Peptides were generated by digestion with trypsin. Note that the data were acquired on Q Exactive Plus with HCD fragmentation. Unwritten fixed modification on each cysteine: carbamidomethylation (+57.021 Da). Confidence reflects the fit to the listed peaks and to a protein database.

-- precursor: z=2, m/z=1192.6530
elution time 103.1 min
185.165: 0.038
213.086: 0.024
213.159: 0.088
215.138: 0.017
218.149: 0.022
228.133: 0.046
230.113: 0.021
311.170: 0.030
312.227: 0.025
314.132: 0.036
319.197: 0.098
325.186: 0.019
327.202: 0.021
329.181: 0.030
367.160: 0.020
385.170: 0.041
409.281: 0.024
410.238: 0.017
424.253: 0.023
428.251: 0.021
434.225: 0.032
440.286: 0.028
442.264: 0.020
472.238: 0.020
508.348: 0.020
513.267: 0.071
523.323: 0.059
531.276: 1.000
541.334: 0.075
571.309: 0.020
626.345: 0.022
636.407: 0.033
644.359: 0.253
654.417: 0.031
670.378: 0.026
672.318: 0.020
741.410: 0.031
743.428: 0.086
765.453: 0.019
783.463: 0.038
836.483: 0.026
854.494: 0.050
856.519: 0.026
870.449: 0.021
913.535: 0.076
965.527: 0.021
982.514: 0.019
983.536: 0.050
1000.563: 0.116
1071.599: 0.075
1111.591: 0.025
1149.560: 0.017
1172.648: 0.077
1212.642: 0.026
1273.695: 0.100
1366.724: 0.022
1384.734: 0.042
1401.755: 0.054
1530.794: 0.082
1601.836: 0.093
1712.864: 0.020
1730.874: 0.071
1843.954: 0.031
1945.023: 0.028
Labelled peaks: none made
Possible peptides: no reliable match
Observed mass: 2383.291 Da